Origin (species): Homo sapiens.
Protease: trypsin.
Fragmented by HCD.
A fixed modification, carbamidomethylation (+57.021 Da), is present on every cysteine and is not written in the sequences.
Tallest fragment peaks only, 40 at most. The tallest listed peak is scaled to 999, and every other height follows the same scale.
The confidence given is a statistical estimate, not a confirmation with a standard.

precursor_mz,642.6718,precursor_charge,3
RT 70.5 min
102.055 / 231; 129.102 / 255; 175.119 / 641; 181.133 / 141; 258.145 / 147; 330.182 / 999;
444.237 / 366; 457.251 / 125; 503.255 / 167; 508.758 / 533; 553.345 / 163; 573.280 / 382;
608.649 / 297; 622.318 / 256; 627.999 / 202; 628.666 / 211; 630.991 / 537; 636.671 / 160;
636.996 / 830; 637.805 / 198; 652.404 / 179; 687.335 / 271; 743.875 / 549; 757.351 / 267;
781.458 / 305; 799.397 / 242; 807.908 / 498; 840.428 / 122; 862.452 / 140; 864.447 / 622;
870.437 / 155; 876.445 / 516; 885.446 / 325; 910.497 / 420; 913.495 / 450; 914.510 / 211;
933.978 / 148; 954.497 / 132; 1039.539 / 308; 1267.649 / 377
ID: (+42.01)-RIQLVEEELDRAQER [99%]
PTMs: acetylation on the N-terminus
Formula: C80H136N26O29
Monoisotopic mass: 1924.9967 Da
Mass error: -1.6 ppm
Bonds covered: 11 of 14
Stretches of unproven order: L9-D10, A12-E14
Fragment ions: imm(E) = 102.055, y1 = 175.119, y5++ = 330.182, y7++ = 444.237, y4 = 503.255, y8++ = 508.758, b4 = 553.345, y9++ = 573.280, prec-H2O+++ = 636.671, prec-NH3+++ = 636.996, y10++ = 637.805, y11++ = 687.335, y12++ = 743.875, y6-NH3 = 757.351, b6 = 781.458, y13-NH3++ = 799.397, y13++ = 807.908, y14++ = 864.447, y7-NH3 = 870.437, b14++ = 876.445, b7 = 910.497, b8 = 1039.539, b10 = 1267.649